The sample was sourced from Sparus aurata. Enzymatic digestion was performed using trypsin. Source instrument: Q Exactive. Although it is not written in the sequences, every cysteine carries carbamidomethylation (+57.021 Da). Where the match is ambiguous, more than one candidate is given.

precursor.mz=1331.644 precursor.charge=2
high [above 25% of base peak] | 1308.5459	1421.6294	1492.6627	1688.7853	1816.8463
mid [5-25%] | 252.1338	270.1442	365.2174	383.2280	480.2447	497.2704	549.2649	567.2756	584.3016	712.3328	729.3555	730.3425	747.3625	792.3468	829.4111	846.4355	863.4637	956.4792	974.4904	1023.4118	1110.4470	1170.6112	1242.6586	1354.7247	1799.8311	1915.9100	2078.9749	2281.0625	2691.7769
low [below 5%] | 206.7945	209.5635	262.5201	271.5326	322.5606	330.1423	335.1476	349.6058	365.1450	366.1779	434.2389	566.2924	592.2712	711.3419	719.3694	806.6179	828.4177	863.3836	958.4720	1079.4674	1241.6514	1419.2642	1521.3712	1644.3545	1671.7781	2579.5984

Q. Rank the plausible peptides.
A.
- PATLNSYVQPVALPTSCAPAGTMCR, high

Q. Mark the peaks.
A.
mz,ion
252.13,b3-H2O
270.14,b3
335.15,y2
365.15,int. NSY
365.22,b4-H2O
383.23,b4
480.24,b5-NH3
497.27,b5
566.29,b6-H2O
567.28,b6-NH3
584.30,b6
719.37,a7
729.36,b7-H2O
730.34,b7-NH3
747.36,b7
792.35,y7
828.42,b8-H2O
829.41,b8-NH3
846.44,b8
863.38,y8
956.48,b9-H2O
974.49,b9
1023.41,y9
1110.45,y10
1170.61,b11
1241.65,b12
1242.66,b12 13C
1308.55,y12
1354.72,b13
1421.63,y13
1492.66,y14
1688.79,y16
1799.83,y17-NH3
1816.85,y17
1915.91,y18
2078.97,y19

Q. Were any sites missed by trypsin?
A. No missed cleavages.